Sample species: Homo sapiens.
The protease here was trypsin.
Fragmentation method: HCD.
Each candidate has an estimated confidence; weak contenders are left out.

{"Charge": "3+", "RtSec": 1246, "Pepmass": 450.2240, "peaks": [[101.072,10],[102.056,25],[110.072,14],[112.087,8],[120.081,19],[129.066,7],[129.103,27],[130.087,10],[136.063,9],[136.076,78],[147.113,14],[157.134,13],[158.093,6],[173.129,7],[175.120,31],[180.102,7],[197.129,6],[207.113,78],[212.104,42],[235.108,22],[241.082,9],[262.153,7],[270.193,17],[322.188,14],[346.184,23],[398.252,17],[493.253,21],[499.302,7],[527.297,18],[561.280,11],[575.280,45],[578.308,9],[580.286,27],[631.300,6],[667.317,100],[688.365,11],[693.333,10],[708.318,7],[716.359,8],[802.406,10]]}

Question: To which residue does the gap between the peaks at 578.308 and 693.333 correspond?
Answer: The interval measures 115.025 and matches aspartate (D), residue mass 115.027.

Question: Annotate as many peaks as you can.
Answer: {"immonium Q": 101.07, "immonium E": 102.06, "immonium R-17": 112.09, "immonium F": 120.08, "y1-17": 158.09, "y1": 175.12, "b2": 270.19, "y2": 322.19, "b3": 398.25, "a4": 499.30, "b4": 527.30, "y4-17": 561.28, "y4": 578.31, "y5": 693.33}

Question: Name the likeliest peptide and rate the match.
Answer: RLQEEDQQFR (0.99)
Further peaks fit a co-eluting peptide: AYSSFGGGR (2+), giving b2 235.11, y4 346.18, y5 493.25, y6 580.29, y7 667.32